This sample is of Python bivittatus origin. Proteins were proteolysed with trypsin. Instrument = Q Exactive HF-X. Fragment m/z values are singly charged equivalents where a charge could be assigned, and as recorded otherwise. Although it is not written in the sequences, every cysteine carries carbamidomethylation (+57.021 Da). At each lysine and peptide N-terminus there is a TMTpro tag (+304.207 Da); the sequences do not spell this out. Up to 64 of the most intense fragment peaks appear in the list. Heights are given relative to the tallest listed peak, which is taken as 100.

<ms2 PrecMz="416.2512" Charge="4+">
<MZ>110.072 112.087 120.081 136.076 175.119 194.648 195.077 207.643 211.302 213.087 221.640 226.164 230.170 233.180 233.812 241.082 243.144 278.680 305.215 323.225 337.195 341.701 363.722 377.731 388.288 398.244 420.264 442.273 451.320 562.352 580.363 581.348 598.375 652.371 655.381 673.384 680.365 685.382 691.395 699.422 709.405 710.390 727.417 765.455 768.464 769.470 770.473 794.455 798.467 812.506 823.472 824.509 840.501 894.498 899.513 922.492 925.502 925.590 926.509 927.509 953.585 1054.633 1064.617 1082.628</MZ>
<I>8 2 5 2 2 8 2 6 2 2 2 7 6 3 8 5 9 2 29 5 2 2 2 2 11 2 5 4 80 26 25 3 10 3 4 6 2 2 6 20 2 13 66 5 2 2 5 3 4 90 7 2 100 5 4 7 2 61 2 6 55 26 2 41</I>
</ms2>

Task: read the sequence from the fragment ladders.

Given a precursor m/z of 416.2512 and a charge of 4+, the neutral mass equals 1660.976 Da.

Beginning at water plus a proton (19.018), read the y ions from the C-terminus:
y1 451.320: +432.302 = K(+304.21)
y2 580.363: +129.043 = E
y3 709.405: +129.042 = E
y(n) 1064.617: +355.212 = a stretch that the mass alone does not identify
Spacing between the final y ion and MH+: 597.37 = a mass that would fit H + R, after taking off the terminal +304.21

For the b series, read from the N-terminus and start from a proton (1.007):
b1 442.273: +441.266 = H with the terminal +304.21
b2 598.375: +156.102 = R
b3 727.417: +129.042 = E
b4 840.501: +113.084 = L/I
b5 953.585: +113.084 = L/I
b6 1082.628: +129.043 = E
Going from the last b ion to the whole peptide (MH+ minus water): 561.34 = a mass that would fit E + K(+304.21)

The peptide that matches is HRELLEEK, with a calculated mass of 1660.976 Da. The steps do not tell L from I, so the letters chosen there are not shown by the ladders.

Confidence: 99%
Peaks accounted for: 110.072 is imm H | 112.087 is imm R-NH3 | 221.640 is b1++ | 226.164 is y1++ | 243.144 is b3+++ | 305.215 is whole tag | 442.273 is b1 | 451.320 is y1 | 562.352 is y2-H2O | 580.363 is y2 | 581.348 is b2-NH3 | 598.375 is b2 | 691.395 is y3-H2O | 699.422 is a3 | 709.405 is y3 | 710.390 is b3-NH3 | 727.417 is b3 | 812.506 is a4 | 823.472 is b4-NH3 | 840.501 is b4 | 925.590 is a5 | 953.585 is b5 | 1054.633 is a6 | 1064.617 is y6 | 1082.628 is b6